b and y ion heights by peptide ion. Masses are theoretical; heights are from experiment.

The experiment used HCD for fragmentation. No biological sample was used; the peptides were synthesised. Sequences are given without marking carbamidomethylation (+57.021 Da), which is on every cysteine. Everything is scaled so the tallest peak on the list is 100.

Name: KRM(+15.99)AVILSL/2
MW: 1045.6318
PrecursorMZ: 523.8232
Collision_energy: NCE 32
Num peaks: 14
132.102 28 y1
219.134 97 y2
285.203 2 b2
301.676 19 b5++
332.218 9 y3
358.218 62 b6++
414.760 32 b7++
432.239 2 b3
458.276 26 b8++
503.276 6 b4
602.344 38 b5
715.428 100 b6
828.512 49 b7
915.544 10 b8

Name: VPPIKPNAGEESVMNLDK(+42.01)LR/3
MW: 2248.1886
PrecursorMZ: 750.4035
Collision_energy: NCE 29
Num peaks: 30
175.119 22 y1
197.128 44 b2
288.203 8 y2
294.181 2 b3
400.735 2 y6++
407.265 3 b4
458.309 23 y3
466.255 6 y7++
535.360 2 b5
566.803 3 b11++
573.336 46 y4
610.320 21 b12++
659.854 2 b13++
686.420 29 y5
800.462 75 y6
817.493 2 b8
857.925 15 y15++
874.515 2 b9
921.973 22 y16++
931.503 100 y7
978.515 2 y17++
1003.557 6 b10
1027.041 83 y18++
1030.571 21 y8
1075.567 11 y19++
1117.603 21 y9
1219.632 9 b12
1246.646 7 y10
1432.710 5 y12
1714.843 14 y15

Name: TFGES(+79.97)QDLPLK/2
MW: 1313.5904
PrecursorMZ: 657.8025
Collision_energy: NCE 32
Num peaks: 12
147.113 31 y1
249.123 35 b2
260.197 14 y2
306.145 10 b3
357.250 100 y3
470.334 32 y4
585.361 11 y5
607.279 9 y10++
713.419 10 y6
845.271 4 b7
880.418 18 y7
1066.482 46 y9

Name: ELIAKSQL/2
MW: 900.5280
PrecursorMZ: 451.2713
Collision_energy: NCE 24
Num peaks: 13
132.102 30 y1
243.134 41 b2
260.160 2 y2
321.695 16 b6++
330.208 34 y6++
347.193 7 y3
356.218 4 b3
386.750 4 y7++
475.287 29 y4
546.325 100 y5
642.382 9 b6
659.409 72 y6
770.441 6 b7

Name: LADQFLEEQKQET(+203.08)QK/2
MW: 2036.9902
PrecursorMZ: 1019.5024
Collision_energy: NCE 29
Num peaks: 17
147.113 28 y1
185.128 31 b2
275.171 47 y2
300.155 27 b3
428.214 54 b4
575.282 100 b5
688.366 44 b6
730.357 5 b12++
817.409 48 b7
836.400 24 y5
946.452 31 b8
964.495 7 y6
1074.510 22 b9
1202.605 16 b10
1330.664 18 b11
1350.638 11 y9
1459.706 33 b12